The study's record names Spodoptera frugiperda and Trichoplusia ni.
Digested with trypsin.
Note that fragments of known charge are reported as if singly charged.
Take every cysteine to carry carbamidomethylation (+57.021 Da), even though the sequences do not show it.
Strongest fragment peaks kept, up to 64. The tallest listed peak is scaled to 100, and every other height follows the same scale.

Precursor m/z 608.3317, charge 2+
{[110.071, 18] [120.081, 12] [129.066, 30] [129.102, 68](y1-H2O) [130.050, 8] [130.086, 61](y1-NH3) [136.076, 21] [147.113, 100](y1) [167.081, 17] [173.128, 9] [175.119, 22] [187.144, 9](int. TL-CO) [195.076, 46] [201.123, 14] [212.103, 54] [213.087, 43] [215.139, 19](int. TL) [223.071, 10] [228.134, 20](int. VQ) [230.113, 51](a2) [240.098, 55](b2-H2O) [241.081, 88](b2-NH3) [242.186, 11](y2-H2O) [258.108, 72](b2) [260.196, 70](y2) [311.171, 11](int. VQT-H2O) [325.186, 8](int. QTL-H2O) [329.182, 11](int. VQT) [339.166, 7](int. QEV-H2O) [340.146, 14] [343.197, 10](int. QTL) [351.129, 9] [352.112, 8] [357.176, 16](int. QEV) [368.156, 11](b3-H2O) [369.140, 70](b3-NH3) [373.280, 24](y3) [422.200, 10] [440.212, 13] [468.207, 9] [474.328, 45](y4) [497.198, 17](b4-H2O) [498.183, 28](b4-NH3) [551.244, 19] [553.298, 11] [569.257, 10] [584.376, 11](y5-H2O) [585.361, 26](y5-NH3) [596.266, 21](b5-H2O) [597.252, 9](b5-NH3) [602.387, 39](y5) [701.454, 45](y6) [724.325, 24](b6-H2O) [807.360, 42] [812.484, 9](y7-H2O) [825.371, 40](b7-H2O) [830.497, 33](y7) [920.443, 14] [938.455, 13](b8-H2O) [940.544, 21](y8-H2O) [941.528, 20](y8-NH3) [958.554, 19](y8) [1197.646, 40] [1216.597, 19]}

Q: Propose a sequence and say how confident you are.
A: QEQEVQTLLK
Reliability: high, 99%

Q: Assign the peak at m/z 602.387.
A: m/z: 602.387 | Ion: y5 | Description: the last 5 residues (QTLLK), charge 1+

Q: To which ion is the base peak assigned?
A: The peak at m/z 147.113 is assigned to y1, which represents the last residue (K), charge 1+.

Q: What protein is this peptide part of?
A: Muscle-specific protein 300 kDa isoform X1 (LOC118265080, A0A9R0F4L3, Spodoptera frugiperda), residues 11735 to 11744; number of other genes with the same peptide: 1.

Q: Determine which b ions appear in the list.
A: b2.